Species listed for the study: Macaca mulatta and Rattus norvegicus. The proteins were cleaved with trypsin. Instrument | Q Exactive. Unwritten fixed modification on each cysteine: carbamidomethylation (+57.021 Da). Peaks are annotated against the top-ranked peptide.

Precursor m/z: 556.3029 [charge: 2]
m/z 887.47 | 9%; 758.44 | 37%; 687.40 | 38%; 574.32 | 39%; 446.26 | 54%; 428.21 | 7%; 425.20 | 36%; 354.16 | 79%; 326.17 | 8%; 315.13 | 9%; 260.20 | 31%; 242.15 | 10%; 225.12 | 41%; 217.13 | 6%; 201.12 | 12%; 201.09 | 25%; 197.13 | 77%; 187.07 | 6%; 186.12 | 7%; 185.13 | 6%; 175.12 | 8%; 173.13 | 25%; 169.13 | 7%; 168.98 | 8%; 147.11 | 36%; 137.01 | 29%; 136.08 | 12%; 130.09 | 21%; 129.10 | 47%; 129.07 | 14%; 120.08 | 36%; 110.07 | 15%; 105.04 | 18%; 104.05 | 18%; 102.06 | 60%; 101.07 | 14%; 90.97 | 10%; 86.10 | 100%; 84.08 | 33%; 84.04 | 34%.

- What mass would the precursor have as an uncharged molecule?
  First m/z − 1.00728, then × 2: 1110.591 Da.

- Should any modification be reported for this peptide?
  Yes, this peptide carries cyclisation to pyroglutamate on the N-terminus.

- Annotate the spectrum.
  147.11 [y1+ +K], 260.20 [y2+ +L], 446.26 [y4+ +GE], 574.32 [y5+ +Q], 687.40 [y6+ +L], 758.44 [y7+ +A], 887.47 [y8+ +E], 225.12 [b2+ +[-17.0265]-QI], 354.16 [b3+ +E], 425.20 [b4+ +A], 129.10 [y1-H2O+], 130.09 [y1-NH3+], 84.04 [a1+], 197.13 [a2+], 326.17 [a3+], 185.13 [internal AL], 187.07 [internal GE], 201.09 [internal EA], 242.15 [internal LQ], 315.13 [internal QGE], 428.21 [internal LQGE], 84.08 [K-NH3 immonium], 86.10 [L/I immonium], 101.07 [Q immonium], 102.06 [E immonium]

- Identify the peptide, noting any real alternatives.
  1. [-17.0265]-QIEALQGELK [99%]

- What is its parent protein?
  Early endosome antigen 1 (EEA1, A0A5F7ZEM7, Macaca mulatta), residues 1016 to 1025 (not unique: other genes encoding it, 1).

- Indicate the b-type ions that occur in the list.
  b2, b3 and b4.

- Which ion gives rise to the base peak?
  The signal at m/z 86.10 corresponds to L/I immonium, namely the immonium ion of leucine or isoleucine.